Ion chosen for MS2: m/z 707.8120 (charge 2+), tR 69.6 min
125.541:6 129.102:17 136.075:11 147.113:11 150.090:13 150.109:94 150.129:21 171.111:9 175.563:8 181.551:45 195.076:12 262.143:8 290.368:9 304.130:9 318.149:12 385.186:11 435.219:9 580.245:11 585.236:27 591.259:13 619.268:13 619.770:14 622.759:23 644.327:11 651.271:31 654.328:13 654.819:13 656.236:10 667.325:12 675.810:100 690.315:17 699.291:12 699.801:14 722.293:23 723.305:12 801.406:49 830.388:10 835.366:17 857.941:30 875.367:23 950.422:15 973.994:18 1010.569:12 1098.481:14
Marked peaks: {"147.113": "y1", "262.143": "y2", "585.236": "y4", "722.293": "y5", "622.759": "y9++", "651.271": "y10++", "171.111": "b2", "318.149": "b3", "580.245": "b5", "830.388": "b7", "129.102": "y1-H2O", "619.268": "y10-CH4SO++", "675.810": "p-CH4SO++", "699.291": "p-NH3++", "136.075": "imm Y", "619.770": "y10-CH4SO++ isotope"}
First choice: LGM[+15.9949]FDLHYC[+57.0215]DK
ID confidence: very strong
Chemical formula: C62H91N15O19S2 | Theoretical neutral mass: 1413.6057 Da | Explained intensity: 39% | Cleavages seen: 8 of 10 | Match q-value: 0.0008 | Protein match: Alpha-1-antiproteinase (SERPINA1, P34955) | Taxon: Bos taurus | Stretches of unproven order: F4-D5, Y8-C9

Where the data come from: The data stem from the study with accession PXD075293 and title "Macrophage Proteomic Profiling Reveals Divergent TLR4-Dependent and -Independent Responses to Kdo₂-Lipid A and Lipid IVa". Organism: Mus musculus. Sample details: strain: immortalized bone-marrow-derived macrophages (iBMDM); material: cells; genotype: wild type; treatment: Pam3CSK4 priming then transfected Kdo2-lipid A (double stimulation); time: 6 h priming then 24 h transfection. The peptides come from proteins digested with trypsin. The instrument was LTQ Orbitrap Elite, and the fragmentation method was HCD.